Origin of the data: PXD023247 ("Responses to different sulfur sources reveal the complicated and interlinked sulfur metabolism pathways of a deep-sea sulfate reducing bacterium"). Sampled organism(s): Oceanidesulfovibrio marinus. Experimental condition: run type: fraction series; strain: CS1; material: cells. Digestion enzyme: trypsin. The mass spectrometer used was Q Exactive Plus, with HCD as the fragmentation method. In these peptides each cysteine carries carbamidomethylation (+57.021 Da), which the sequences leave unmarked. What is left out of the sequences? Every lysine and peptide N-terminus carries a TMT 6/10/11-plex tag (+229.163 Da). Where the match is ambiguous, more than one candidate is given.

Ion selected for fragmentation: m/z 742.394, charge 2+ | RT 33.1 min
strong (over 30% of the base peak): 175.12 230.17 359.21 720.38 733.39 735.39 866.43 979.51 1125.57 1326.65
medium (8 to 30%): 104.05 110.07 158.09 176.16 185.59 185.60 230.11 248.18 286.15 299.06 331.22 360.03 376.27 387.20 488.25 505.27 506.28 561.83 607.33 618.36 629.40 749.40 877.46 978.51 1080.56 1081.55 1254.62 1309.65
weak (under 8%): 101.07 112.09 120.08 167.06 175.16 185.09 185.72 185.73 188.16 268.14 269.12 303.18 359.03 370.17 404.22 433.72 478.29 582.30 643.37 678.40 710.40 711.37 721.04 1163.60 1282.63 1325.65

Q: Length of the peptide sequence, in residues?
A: Number of residues: 10.

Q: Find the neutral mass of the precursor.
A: The calculation (m/z − 1.00728) × 2 returns 1482.773 Da.

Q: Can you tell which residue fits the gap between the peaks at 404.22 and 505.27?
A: Observed 101.05, residue mass 101.05, matched to threonine (T).

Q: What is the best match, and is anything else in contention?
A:
- EFTQMITTQR (firm, 99%)

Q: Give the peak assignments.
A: 101.07 [imm Q], 104.05 [imm M], 112.09 [imm R-NH3], 120.08 [imm F], 158.09 [y1-NH3], 175.12 [y1], 230.11 [int. TQ], 230.17 [cleaved tag], 286.15 [y2-NH3], 303.18 [y2], 331.22 [a1], 359.21 [b1], 387.20 [y3-NH3], 404.22 [y3], 478.29 [a2], 488.25 [y4-NH3], 505.27 [y4], 506.28 [b2], 607.33 [b3], 618.36 [y5], 733.39 [p-H2O++], 735.39 [b4], 749.40 [y6], 866.43 [b5], 877.46 [y7], 978.51 [y8], 979.51 [b6], 1080.56 [b7], 1125.57 [y9], 1163.60 [b8-H2O]

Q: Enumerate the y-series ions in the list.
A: y1, y2, y3, y4, y5, y6, y7, y8 and y9.

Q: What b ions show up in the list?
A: b1, b2, b3, b4, b5, b6 and b7.

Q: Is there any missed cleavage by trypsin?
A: Count: 0.

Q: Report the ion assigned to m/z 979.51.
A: m/z: 979.51 | Ion: b6 | Description: the first 6 residues (EFTQMI), charge 1+